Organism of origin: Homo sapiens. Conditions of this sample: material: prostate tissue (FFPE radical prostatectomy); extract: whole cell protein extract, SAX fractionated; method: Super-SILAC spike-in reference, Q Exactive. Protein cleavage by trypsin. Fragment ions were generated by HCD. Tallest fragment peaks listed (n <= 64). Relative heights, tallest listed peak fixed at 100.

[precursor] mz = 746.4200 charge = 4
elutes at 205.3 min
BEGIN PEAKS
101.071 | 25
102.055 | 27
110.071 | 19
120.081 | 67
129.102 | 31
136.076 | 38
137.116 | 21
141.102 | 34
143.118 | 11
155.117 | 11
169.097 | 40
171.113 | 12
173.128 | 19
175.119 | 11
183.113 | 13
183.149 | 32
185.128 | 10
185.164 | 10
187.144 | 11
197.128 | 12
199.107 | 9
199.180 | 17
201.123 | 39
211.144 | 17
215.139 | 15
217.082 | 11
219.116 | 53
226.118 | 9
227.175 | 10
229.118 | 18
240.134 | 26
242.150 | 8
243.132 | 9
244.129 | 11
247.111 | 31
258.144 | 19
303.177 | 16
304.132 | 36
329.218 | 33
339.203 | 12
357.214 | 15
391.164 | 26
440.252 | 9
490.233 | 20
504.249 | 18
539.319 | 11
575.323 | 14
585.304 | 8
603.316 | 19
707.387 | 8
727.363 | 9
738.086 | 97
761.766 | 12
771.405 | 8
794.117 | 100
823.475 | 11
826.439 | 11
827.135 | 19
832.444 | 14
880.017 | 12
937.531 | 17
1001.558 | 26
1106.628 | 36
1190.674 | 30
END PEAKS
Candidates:
1. LSGVM[Oxidation]VPAPIQDLEALRALTALFKEQR | 99%
Elemental formula: C133H224N36O39S
Calculated monoisotopic mass: 2981.6372 Da
Precursor mass error: +4.6 ppm
Precursor neutral mass: 2981.651 Da
Order taken from the database: L1-S2, P9-I10, E14-L22, F23-E25
Ions assigned: 101.071 Imm-Q | 102.055 Imm-E | 120.081 Imm-F | 141.102 PA-CO internal | 169.097 PA internal | 173.128 a(2) | 175.119 y(1) | 183.113 b(2)-H2O | 183.149 PI-CO internal | 185.128 AL internal | 187.144 LT-CO internal | 197.128 VP internal | 201.123 b(2) | 211.144 PI internal | 215.139 LT internal | 219.116 VM[Oxidation]-CO internal | 226.118 SGV-H2O internal | 229.118 DL internal | 240.134 b(3)-H2O | 242.150 IQ internal | 243.132 LE internal | 244.129 SGV internal | 247.111 VM[Oxidation] internal | 258.144 b(3) | 303.177 y(2) | 304.132 GVM[Oxidation] internal | 329.218 a(4) | 339.203 b(4)-H2O | 357.214 b(4) | 391.164 SGVM[Oxidation] internal | 440.252 b(5)-CH4SO | 504.249 b(5) | 539.319 b(6)-CH4SO | 575.323 a(6) | 585.304 b(6)-H2O | 603.316 b(6) | 707.387 y(5) | 738.086 y(19)+++ | 761.766 y(20)+++ | 771.405 b(8) | 794.117 y(21)+++ | 823.475 y(14)++ | 827.135 y(22)+++ | 880.017 y(15)++ | 937.531 y(16)++ | 1001.558 y(17)++ | 1106.628 y(19)++ | 1190.674 y(21)++